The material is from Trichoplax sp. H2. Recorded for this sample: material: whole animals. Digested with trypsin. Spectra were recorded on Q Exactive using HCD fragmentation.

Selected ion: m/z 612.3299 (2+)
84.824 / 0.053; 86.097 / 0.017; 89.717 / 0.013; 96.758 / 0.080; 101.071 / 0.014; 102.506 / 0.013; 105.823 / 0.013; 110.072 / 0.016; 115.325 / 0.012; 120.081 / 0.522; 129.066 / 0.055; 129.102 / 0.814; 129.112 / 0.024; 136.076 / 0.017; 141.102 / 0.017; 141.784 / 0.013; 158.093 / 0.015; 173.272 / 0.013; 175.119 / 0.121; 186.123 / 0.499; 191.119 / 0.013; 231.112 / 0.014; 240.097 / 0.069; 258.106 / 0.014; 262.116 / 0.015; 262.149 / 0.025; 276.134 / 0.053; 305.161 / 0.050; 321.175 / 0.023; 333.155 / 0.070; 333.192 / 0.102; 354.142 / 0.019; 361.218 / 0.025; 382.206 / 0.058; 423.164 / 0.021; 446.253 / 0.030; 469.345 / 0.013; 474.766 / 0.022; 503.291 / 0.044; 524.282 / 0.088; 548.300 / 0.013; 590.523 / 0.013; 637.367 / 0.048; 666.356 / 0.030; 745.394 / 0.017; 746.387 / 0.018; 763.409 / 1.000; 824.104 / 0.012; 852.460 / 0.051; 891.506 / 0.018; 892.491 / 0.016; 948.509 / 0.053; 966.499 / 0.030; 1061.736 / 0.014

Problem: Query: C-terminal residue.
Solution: R = arginine.

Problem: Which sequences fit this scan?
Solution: GAFGKPYGTVAR 99%

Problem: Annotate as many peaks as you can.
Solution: 101.071: a2, 120.081: immonium F, 129.066: b2, 129.112: immonium R, 136.076: immonium Y, 158.093: y1-NH3, 175.119: y1, 186.123: int GK, 276.134: b3, 305.161: a4, 333.155: b4, 333.192: int FGK, 382.206: y7^2, 446.253: y8^2, 474.766: y9^2, 503.291: y5, 548.300: y10^2, 666.356: y6, 745.394: y7-H2O, 746.387: y7-NH3, 763.409: y7, 891.506: y8
Probable second peptide in the scan: EQNSQIYVSR, 2+, precursor 612.30. Ions: 258.106: b2, 262.149: y2, 361.218: y3, 524.282: y4, 637.367: y5, 852.460: y7, 966.499: y8